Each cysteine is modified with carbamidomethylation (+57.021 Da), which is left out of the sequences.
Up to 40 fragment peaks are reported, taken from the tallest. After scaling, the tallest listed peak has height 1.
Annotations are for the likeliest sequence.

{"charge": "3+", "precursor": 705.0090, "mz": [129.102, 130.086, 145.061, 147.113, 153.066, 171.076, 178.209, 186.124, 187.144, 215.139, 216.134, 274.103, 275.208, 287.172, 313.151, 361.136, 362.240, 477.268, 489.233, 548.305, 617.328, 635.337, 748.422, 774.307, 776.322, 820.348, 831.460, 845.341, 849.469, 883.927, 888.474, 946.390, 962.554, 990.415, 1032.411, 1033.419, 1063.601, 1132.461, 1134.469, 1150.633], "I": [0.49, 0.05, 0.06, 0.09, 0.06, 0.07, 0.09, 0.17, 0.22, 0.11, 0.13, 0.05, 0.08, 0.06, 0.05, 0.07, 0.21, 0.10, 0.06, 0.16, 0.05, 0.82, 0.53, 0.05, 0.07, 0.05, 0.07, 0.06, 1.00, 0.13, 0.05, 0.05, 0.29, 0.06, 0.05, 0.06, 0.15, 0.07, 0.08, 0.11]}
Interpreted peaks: 147.113 [y(1)+]; 275.208 [y(2)+]; 362.240 [y(3)+]; 477.268 [y(4)+]; 548.305 [y(5)+]; 635.337 [y(6)+]; 748.422 [y(7)+]; 849.469 [y(8)+]; 962.554 [y(9)+]; 1063.601 [y(10)+]; 1150.633 [y(11)+]; 129.102 [y(1)-H2O+]; 130.086 [y(1)-NH3+]; 617.328 [y(6)-H2O+]; 831.460 [y(8)-H2O+]; 883.927 [y(16)-H2O++]; 845.341 [b(7)-NH3+]; 946.390 [b(8)-NH3+]; 1033.419 [b(9)-NH3+]; 1134.469 [b(10)-NH3+]; 186.124 [int. GK]; 187.144 [int. TL-CO]; 215.139 [int. TL]; 216.134 [int. SK]; 274.103 [int. SAD]; 361.136 [int. SADS]
What it could be:
1) [+42.0106]-TGKW[+15.9949]EDSTSTLTISADSKK - strong
Calculated monoisotopic mass: 2112.0223 Da; Precursor error: -8.1 ppm; Share of listed intensity explained: 86%

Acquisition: The sample comes from Borreliella burgdorferi. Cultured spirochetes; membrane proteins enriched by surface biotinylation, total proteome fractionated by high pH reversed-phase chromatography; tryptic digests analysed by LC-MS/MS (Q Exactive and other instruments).